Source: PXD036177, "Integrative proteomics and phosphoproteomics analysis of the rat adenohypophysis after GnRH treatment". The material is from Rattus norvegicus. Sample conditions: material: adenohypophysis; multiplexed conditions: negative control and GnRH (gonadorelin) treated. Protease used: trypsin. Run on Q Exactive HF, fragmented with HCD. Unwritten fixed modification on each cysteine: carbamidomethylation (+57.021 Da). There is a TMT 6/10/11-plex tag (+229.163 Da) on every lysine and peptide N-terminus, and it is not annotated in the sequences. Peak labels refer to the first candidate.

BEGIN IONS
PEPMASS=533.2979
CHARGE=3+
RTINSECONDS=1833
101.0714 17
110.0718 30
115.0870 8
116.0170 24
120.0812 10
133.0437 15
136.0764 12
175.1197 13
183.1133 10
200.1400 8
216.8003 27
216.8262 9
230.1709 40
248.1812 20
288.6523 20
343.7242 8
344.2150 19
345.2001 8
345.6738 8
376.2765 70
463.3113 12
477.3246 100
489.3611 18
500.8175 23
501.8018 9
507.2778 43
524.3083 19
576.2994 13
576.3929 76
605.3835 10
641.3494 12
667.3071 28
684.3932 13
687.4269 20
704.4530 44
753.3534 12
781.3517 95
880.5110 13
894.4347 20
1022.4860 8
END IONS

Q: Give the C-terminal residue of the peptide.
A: That is lysine (K).

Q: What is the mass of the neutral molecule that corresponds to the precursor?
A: With 1.00728 as the proton mass, (m/z − 1.00728) × 3 = 1596.872 Da.

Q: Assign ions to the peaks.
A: 376.2765 -> y1 | 477.3246 -> y2 | 576.3929 -> y3 | 704.4530 -> y4 | 344.2150 -> b1 | 507.2778 -> b2 | 667.3071 -> b3 | 781.3517 -> b4 | 894.4347 -> b5 | 1022.4860 -> b6 | 687.4269 -> y4-17 | 343.7242 -> y4-18(2+) | 753.3534 -> a4 | 101.0714 -> imm. Q | 133.0437 -> imm. C(cam) | 136.0764 -> imm. Y | 230.1709 -> tag ion

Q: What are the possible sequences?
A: NYCNIQVTK [confident, 99%]

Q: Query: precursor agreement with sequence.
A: By calculation the m/z is 533.2973, which means an error of +1.2 ppm.

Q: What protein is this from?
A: Coatomer subunit delta (Arcn1, Q66H80), residues 477 to 485.